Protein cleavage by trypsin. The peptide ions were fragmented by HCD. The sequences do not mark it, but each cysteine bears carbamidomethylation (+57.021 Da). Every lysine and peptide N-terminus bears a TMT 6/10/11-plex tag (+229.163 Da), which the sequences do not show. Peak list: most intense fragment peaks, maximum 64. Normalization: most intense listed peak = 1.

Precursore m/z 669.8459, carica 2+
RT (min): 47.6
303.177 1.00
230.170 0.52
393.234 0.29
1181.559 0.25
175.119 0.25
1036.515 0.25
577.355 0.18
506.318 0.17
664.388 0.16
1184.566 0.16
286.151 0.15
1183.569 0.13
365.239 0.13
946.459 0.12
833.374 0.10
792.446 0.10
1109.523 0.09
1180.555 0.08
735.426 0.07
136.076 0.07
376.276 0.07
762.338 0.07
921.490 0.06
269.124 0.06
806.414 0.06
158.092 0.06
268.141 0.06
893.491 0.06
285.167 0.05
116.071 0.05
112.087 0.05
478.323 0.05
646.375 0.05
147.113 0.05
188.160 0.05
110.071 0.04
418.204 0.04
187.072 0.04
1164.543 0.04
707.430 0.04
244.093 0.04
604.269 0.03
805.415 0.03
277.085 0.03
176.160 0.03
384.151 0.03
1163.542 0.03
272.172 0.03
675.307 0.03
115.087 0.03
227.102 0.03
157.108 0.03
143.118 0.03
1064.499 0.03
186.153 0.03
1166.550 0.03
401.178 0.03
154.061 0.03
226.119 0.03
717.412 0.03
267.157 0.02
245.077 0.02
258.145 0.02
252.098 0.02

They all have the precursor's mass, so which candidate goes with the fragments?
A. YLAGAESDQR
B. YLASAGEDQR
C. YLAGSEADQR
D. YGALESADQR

B (YLASAGEDQR).

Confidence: 0.99
Assignments:
* 112.087 = imm. R-17
* 136.076 = imm. Y
* 157.108 = y1-18
* 158.092 = y1-17
* 175.119 = y1
* 187.072 = GE internal
* 230.170 = intact tag
* 244.093 = DQ internal
* 245.077 = ED internal
* 285.167 = y2-18
* 286.151 = y2-17
* 303.177 = y2
* 365.239 = a1
* 393.234 = b1
* 401.178 = y3-17
* 418.204 = y3
* 478.323 = a2
* 506.318 = b2
* 577.355 = b3
* 604.269 = y5
* 646.375 = b4-18
* 664.388 = b4
* 675.307 = y6
* 707.430 = a5
* 717.412 = b5-18
* 735.426 = b5
* 762.338 = y7
* 792.446 = b6
* 833.374 = y8
* 893.491 = a7
* 921.490 = b7
* 946.459 = y9
* 1036.515 = b8